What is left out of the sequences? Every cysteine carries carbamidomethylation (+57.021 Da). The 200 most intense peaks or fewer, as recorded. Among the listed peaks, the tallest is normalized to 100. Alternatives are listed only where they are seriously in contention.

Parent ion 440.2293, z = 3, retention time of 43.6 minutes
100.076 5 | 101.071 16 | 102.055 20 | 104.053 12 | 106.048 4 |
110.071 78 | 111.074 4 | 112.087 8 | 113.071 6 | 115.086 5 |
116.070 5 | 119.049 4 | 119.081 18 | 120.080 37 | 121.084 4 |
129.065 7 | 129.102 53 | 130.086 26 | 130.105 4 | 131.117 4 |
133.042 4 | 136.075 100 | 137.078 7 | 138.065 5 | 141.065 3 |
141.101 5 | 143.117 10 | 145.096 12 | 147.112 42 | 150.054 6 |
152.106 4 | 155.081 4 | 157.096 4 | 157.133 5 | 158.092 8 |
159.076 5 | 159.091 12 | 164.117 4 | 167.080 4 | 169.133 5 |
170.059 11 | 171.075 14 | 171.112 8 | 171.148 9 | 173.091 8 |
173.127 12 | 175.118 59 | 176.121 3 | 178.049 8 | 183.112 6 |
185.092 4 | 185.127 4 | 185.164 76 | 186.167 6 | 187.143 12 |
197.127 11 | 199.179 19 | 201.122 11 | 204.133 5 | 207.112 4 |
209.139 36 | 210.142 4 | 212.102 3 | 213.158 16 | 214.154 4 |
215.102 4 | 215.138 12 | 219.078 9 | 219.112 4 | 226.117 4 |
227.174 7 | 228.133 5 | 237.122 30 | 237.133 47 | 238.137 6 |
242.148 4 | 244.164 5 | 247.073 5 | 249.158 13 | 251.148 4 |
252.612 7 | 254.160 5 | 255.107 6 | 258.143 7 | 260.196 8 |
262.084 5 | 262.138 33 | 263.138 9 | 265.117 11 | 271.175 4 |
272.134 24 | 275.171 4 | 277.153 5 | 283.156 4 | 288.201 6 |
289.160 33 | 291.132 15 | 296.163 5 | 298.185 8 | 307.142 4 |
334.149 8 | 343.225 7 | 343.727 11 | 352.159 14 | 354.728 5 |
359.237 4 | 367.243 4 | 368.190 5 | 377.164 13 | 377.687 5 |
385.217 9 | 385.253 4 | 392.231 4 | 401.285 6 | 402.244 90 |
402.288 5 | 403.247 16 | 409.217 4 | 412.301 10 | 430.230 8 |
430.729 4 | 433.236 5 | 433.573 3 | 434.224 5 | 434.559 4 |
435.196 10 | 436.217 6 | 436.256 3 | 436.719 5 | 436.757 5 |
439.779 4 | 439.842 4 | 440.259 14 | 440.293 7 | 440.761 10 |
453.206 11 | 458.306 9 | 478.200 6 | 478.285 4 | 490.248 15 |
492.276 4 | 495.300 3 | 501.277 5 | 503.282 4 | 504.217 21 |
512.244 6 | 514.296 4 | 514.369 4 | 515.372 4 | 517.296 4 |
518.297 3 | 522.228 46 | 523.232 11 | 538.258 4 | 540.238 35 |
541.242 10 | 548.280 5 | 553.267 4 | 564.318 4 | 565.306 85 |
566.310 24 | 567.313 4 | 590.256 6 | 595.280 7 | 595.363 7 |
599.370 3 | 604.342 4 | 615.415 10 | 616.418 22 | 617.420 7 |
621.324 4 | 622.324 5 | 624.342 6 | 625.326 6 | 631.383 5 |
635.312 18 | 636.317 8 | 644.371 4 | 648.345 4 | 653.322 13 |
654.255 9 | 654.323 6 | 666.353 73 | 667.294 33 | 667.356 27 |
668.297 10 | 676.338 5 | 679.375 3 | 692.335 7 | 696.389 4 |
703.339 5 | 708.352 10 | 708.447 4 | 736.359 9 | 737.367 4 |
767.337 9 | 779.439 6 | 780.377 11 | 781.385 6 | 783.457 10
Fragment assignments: y(1) +R (175.12) | y(2) +N (289.16) | y(3) +I (402.24) | y(4) +Y (565.31) | y(4)^2 (283.16) | y(5) +T (666.35) | y(6) +L (779.44) | b(2) +HV (237.13) | b(3) +D (352.16) | b(4) +T (453.21) | b(5) +S (540.24) | b(6) +L (653.32) | b(7)^2 +T (377.69) | y(1)-17 (158.09) | y(2)-17 (272.13) | y(3)-17 (385.22) | y(4)-17 (548.28) | y(5)-18 (648.35) | b(3)-18 (334.15) | b(4)-18 (435.20) | b(5)-18 (522.23) | b(6)-18 (635.31) | b(7)-18 (736.36) | a(2) (209.14) | a(5) (512.24) | a(6) (625.33) | prec-18^3 (434.22) | internal SL-28 (173.13) | internal SL-18 (183.11) | internal LT-28 (187.14) | internal LT-18 (197.13) | internal SL (201.12) | internal VD (215.10) | internal LT (215.14) | internal IN (228.13) | internal TY-28 (237.12) | internal YI-28 (249.16) | internal TY (265.12) | internal YI (277.15) | immonium H (110.07) | immonium R-17 (112.09) | immonium Y (136.08) | immonium H M+1 (111.07) | immonium Y M+1 (137.08) | y(1) M+1 (176.12) | a(2) M+1 (210.14) | b(2) M+1 (238.14) | y(3) M+1 (403.25) | prec-18^3 M+1 (434.56) | b(5)-18 M+1 (523.23) | b(5) M+1 (541.24) | y(4) M+1 (566.31) | y(4) M+2 (567.31) | b(6)-18 M+1 (636.32) | b(6) M+1 (654.32) | y(5) M+1 (667.36) | b(7)-18 M+1 (737.37)
Peptide: HVDTSLTYINR
Confidence in the match: 99%
Modifications: none
Formula: C57H91N17O19
Intensity explained: 48%
Species: Sparus aurata
Residues the ladder does not order: H1-V2

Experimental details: The analysed material came from Sparus aurata. Recorded for this sample: material: skin mucus; treatment: hypoxia. The sample was digested using trypsin. The measurements were made on Q Exactive.